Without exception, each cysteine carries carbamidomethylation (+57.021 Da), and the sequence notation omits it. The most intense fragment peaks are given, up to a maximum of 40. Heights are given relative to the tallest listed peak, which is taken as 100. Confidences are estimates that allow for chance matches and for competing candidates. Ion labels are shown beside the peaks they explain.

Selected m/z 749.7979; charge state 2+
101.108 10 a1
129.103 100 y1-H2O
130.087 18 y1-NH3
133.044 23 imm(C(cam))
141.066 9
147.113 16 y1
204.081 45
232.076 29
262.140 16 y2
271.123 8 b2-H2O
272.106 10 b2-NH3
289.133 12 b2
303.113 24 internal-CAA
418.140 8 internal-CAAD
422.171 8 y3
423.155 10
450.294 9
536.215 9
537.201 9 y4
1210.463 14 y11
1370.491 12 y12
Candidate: KCAADESAEN(deam)CDK - 85%
PTMs: deamidation on N10; Elemental formula: C56H91N17O27S2; Intensity explained: 72%; Bond coverage: 6 of 12; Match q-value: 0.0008; Observed mass: 1497.581 Da; Order taken from the database: A3-E9

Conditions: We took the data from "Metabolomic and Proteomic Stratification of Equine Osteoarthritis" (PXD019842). The biological source of the sample is Equus caballus. Experimental condition: material: synovial fluid; extract: native (no depletion). The sample was digested using trypsin. Measured on Q Exactive.